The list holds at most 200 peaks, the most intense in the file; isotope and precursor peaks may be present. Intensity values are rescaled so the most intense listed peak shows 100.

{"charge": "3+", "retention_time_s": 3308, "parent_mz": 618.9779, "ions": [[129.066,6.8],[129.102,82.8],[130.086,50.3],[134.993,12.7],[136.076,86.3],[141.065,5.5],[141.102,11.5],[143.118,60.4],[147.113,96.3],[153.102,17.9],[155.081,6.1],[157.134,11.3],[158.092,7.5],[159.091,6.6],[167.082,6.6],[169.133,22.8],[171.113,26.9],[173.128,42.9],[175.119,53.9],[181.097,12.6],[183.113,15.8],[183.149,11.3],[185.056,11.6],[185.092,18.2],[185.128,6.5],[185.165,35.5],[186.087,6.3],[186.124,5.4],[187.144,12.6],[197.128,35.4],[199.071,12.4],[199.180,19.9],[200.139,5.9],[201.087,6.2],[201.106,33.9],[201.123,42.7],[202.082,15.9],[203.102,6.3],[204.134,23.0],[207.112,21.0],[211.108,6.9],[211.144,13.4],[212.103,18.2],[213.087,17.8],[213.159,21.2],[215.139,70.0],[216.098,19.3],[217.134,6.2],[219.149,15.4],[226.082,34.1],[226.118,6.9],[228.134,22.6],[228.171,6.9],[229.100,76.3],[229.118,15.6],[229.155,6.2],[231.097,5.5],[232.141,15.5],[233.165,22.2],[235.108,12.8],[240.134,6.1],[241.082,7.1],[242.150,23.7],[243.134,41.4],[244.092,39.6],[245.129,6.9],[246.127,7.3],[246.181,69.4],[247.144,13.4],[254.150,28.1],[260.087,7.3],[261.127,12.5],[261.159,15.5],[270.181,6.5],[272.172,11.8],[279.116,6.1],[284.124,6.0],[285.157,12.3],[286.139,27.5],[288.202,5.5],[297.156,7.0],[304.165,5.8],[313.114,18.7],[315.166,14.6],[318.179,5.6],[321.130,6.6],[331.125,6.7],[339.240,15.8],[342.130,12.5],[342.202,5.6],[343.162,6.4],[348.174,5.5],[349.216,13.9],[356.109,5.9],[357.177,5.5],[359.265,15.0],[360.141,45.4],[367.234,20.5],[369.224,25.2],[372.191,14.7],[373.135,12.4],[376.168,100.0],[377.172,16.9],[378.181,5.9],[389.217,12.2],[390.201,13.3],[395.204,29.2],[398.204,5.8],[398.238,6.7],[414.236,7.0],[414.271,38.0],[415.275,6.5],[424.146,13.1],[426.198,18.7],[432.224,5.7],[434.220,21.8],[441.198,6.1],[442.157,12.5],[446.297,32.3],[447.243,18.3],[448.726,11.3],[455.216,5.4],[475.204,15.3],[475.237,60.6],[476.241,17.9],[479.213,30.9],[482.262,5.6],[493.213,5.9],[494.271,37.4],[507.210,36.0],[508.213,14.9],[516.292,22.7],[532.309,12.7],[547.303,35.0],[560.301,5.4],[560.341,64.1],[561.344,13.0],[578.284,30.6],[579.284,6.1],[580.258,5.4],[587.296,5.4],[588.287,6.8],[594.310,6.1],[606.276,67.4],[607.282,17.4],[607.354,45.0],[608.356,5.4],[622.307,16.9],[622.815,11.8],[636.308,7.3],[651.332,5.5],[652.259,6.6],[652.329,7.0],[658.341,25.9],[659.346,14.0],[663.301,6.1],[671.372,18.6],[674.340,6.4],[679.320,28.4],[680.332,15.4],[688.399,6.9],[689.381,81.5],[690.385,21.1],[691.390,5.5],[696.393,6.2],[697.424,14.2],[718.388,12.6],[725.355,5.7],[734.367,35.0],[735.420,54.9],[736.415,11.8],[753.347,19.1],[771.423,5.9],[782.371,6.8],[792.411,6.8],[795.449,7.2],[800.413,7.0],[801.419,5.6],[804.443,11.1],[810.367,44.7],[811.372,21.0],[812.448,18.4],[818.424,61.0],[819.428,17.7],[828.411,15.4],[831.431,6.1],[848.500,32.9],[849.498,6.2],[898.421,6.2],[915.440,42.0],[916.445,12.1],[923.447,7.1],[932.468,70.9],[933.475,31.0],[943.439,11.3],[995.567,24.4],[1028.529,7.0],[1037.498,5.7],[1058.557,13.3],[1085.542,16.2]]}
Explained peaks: y1+ +K 147.11 | y2+ +V 246.18 | y3+ +I 359.27 | y4+ +S 446.30 | y5+ +N 560.34 | y6+ +E 689.38 | y7+ +E 818.42 | y8+ +N 932.47 | b2+ +MP 229.10 | b3+ +M 360.14 | b4+ +F 507.21 | b5+ +V 606.28 | b6+ +F 753.35 | b7+ +G 810.37 | b8+ +L 923.45 | b9+ +N 1037.50 | y1-H2O+ 129.10 | y1-NH3+ 130.09 | y2-H2O+ 228.17 | y2-NH3+ 229.16 | y4-NH3++ 215.14 | y6-H2O+ 671.37 | y7-H2O+ 800.41 | y8-NH3+ 915.44 | y9-NH3+ 1028.53 | y10-NH3+ 1085.54 | b3-H2O+ 342.13 | a2+ 201.11 | a4+ 479.21 | a5+ 578.28 | a6+ 725.36 | a7+ 782.37 | internal-GLN 285.16 | internal-NSI-H2O 297.16 | internal-VFG 304.17 | internal-ENS-H2O 313.11 | internal-NSI 315.17 | internal-FGL 318.18 | internal-ENS 331.13 | internal-LNE 357.18 | internal-NEE 373.14 | internal-PMF 376.17 | internal-NSIV 414.24 | internal-FGLN 432.22 | internal-PMFV 475.24 | internal-PMFVF 622.31 | internal-PMF isotope 377.17 | internal-PMFV isotope 476.24 | b4+ isotope 508.21 | y5+ isotope 561.34 | a5+ isotope 579.28 | b5+ isotope 607.28 | y6+ isotope 690.39 | y6+ 2nd isotope 691.39 | y7-H2O+ isotope 801.42 | b7+ isotope 811.37 | y7+ isotope 819.43 | y8-NH3+ isotope 916.45 | y8+ isotope 933.48
Peptide candidates:
1. MPMFVFGLNEENSIVK	near certain
Modifications: none | Elemental formula: C84H131N19O24S2 | Calculated monoisotopic mass: 1853.9056 Da | Intensity explained: 43% | Bonds covered: 14 of 15 | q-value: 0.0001 | From protein: Uridylate kinase (pyrH, C7GFX5) | Location: 203-218 | Order taken from the database: M1-P2

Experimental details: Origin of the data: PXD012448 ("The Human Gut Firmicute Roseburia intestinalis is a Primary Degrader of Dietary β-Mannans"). The sample comes from Roseburia intestinalis L1-82. Sample conditions: strain: L1-82; genome: PRJNA30005; medium: YCFA with 0.5% glucose; time: mid-exponential phase. Digestion enzyme: trypsin. MS instrument: Q Exactive | fragmentation: HCD.